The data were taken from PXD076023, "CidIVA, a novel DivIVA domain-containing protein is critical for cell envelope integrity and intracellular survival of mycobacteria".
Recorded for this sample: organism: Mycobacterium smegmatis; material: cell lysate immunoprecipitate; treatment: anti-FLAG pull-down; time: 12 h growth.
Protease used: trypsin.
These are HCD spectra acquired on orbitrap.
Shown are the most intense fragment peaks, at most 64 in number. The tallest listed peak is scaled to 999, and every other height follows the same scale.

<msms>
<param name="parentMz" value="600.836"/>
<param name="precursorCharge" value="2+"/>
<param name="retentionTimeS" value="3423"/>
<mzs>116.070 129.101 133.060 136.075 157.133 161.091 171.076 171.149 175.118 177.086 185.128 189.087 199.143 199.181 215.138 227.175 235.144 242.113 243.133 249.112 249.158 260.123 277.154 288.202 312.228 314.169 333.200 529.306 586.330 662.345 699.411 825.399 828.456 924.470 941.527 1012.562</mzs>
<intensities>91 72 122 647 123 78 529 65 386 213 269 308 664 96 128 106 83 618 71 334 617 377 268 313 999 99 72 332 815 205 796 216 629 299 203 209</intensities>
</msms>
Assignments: {"586.33": "y6", "699.41": "y7", "828.46": "y8", "242.11": "b3-H2O", "171.08": "b2-H2O", "175.12": "y1", "260.12": "b3", "529.31": "y5", "288.20": "y2", "189.09": "b2", "185.13": "int. AL", "215.14": "int. LE-CO", "157.13": "int. AL-CO", "314.17": "int. ALE", "161.09": "a2", "243.13": "int. LE"}
ID: STALELGPSGIR (0.99)
Mods: none
Formula: C51H89N15O18
Cleavages seen: 8 of 11
Stretches of unproven order: S1-T2, P8-G10